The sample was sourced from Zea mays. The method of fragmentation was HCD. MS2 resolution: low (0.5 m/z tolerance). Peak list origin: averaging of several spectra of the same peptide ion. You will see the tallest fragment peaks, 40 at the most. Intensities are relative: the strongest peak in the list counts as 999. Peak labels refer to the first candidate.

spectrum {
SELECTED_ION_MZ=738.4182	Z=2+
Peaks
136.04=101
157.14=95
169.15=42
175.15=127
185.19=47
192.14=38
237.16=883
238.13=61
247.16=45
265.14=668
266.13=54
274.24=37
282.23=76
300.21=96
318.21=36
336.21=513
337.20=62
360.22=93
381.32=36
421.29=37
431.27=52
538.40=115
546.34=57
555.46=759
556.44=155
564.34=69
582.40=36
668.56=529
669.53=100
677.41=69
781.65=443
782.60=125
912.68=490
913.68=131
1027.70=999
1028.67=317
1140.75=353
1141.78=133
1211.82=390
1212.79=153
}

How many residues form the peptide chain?
It has 13 residues.

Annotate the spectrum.
imm(Y) 136.04
y1-H2O 157.14
y1 175.15
a2 237.16
b2-H2O 247.16
b2 265.14
y2 274.24
b3-H2O 318.21
b3 336.21
a4 421.29
b4-H2O 431.27
y5-NH3 538.40
b5-H2O 546.34
y5 555.46
y5 13C 556.44
b5 564.34
y6 668.56
y6 13C 669.53
b6-H2O 677.41
y7 781.65
y7 13C 782.60
y8 912.68
y8 13C 913.68
y9 1027.70
y9 13C 1028.67
y10 1140.75
y10 13C 1141.78
y11 1211.82
y11 13C 1212.79

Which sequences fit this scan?
1. TYAIDMLLPALVR: 99%

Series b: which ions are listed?
b2, b3 and b5.

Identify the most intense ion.
For m/z 1027.70, the assignment is y9: the last 9 residues (DMLLPALVR), charge 1+.

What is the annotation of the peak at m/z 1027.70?
The peak at m/z 1027.70 comes from y9, that is, the last 9 residues (DMLLPALVR), charge 1+.